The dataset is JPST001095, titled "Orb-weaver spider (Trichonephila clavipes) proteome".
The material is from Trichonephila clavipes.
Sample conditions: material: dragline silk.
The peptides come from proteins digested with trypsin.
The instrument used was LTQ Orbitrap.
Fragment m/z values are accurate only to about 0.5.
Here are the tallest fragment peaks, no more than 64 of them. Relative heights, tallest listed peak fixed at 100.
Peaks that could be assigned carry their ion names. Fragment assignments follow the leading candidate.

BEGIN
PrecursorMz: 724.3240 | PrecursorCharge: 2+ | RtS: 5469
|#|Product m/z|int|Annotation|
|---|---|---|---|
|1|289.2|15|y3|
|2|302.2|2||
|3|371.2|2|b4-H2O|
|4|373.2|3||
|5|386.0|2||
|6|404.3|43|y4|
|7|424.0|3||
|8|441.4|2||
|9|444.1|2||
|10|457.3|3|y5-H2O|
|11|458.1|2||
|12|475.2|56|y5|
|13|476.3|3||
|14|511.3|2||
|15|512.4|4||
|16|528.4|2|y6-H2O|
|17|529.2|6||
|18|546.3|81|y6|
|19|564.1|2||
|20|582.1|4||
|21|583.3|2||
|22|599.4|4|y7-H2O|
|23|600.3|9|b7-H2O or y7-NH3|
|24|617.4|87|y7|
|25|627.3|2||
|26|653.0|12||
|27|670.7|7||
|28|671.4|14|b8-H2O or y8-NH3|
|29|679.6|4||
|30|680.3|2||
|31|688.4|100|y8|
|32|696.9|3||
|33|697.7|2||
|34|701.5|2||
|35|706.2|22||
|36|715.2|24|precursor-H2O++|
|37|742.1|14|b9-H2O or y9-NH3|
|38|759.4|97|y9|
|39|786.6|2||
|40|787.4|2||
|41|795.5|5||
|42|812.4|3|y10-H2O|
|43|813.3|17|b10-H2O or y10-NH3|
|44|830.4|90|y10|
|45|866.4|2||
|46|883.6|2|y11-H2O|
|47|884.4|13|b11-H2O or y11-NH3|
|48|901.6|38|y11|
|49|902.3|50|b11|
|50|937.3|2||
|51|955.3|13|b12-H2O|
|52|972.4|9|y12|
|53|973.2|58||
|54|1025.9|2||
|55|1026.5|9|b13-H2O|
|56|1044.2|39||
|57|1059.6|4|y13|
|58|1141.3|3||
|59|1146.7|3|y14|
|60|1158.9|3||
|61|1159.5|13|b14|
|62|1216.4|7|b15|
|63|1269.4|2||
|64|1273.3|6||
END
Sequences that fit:
* GEDSSAAAAAAAADGGR 99%
Modifications: none
Formula: C55H90N20O26
Backbone bonds with an ion: 13 of 16
Source protein: Major ampullate spidroin 3B variant 3 (MaSp3B3, A0A8X6WIM3)
Neutral mass: 1446.633 Da